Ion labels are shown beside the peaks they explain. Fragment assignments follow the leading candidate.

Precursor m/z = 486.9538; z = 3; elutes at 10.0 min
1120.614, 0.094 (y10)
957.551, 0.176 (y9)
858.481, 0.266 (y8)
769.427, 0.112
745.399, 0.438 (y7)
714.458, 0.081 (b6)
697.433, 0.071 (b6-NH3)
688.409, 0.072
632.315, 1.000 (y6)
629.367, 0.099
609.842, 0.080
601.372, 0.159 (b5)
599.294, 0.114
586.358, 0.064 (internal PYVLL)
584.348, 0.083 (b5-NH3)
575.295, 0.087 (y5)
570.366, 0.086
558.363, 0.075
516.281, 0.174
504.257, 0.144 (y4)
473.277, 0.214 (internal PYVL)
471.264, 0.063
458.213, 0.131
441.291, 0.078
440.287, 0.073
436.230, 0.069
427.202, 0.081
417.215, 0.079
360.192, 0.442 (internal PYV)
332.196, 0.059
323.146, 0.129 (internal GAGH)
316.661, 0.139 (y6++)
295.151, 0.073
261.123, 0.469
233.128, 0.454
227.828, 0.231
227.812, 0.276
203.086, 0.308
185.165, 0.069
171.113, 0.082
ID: IKPYVLLGAGHYK
Posterior probability: 99%
Runners-up: none in contention
Calculated monoisotopic mass: 1457.8395 Da; Mass error: +0.1 ppm; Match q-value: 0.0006; Order not fixed by the main ion series: I1-P3, G10-K13

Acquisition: The proteins had been digested by trypsin. Instrument of acquisition: Orbitrap Exploris 240.